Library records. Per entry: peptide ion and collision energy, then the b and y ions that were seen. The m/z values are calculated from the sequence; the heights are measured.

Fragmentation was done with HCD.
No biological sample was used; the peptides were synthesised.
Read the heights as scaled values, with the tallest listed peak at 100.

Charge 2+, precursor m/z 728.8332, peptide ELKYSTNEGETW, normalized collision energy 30
205.0972 : 73.0 y1
243.1339 : 5.0 b2
306.1448 : 100.0 y2
371.2289 : 5.0 b3
492.2089 : 1.0 y4
534.2922 : 12.0 b4
576.2644 : 1.0 b10++
621.3243 : 5.0 b5
626.7882 : 2.0 b11++
722.3719 : 3.0 b6
735.2944 : 1.0 y6
836.4149 : 3.0 b7
965.4575 : 5.0 b8
1022.4789 : 4.0 b9
1151.5215 : 12.0 b10
1214.5323 : 4.0 y10
1252.5692 : 7.0 b11

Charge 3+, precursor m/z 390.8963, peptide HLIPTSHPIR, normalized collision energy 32
175.1190 : 50.0 y1
193.1315 : 6.0 y3++
251.1503 : 46.0 b2
261.6610 : 8.0 y4++
288.2030 : 11.0 y2
305.1770 : 3.0 y5++
355.7008 : 3.0 y6++
364.2343 : 44.0 b3
385.2558 : 100.0 y3
393.7165 : 2.0 b7++
404.2272 : 26.0 y7++
460.7693 : 2.0 y8++
522.3147 : 9.0 y4
562.3348 : 2.0 b5
609.3467 : 17.0 y5
649.3668 : 3.0 b6
710.3944 : 16.0 y6
807.4471 : 17.0 y7

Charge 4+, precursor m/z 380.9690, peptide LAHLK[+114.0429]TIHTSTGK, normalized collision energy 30
147.1128 : 44.0 y1
185.1284 : 10.0 b2
204.1343 : 39.0 y2
305.1819 : 36.0 y3
315.6639 : 47.0 y6++
322.1874 : 87.0 b3
339.2083 : 7.0 b5++
372.2060 : 7.0 y7++
392.2140 : 49.0 y4
422.7298 : 20.0 y8++
435.2714 : 8.0 b4
446.2492 : 64.0 y11+++
469.9283 : 71.0 y12+++
493.2617 : 100.0 y5
543.7988 : 39.0 y9++
600.3408 : 60.0 y10++
630.3206 : 57.0 y6
668.8702 : 7.0 y11++
743.4046 : 15.0 y7
778.4570 : 5.0 b6
844.4523 : 35.0 y8

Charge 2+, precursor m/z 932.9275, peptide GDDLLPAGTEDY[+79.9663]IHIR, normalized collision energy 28
175.1190 : 3.0 y1
288.0826 : 20.0 b3
288.2030 : 3.0 y2
401.1667 : 32.0 b4
425.2619 : 5.0 y3
514.2507 : 13.0 b5
538.3460 : 1.0 y4
592.2608 : 4.0 y9++
627.7794 : 5.0 y10++
676.3057 : 90.0 y11++
732.8478 : 10.0 y12++
781.3757 : 7.0 y5
896.4026 : 5.0 y6
1025.4452 : 3.0 y7
1126.4929 : 5.0 y8
1183.5143 : 19.0 y9
1254.5514 : 10.0 y10
1351.6042 : 100.0 y11
1464.6882 : 3.0 y12

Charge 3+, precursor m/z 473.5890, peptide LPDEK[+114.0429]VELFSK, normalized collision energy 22
147.1128 : 4.0 y1
211.1441 : 5.0 b2
234.1448 : 13.0 y2
247.6523 : 3.0 y4++
312.1736 : 3.0 y5++
326.1711 : 3.0 b3
349.1794 : 16.0 b5++
361.7078 : 4.0 y6++
381.2133 : 25.0 y3
398.7136 : 29.0 b6++
463.2349 : 22.0 b7++
482.7767 : 5.0 y7++
494.2973 : 36.0 y4
519.7769 : 7.0 b8++
547.2980 : 2.0 y8++
593.3112 : 1.0 b9++
604.8115 : 13.0 y9++
623.3399 : 46.0 y5
653.3379 : 100.0 y10++
697.3515 : 6.0 b5
722.4083 : 9.0 y6
796.4199 : 4.0 b6
925.4625 : 3.0 b7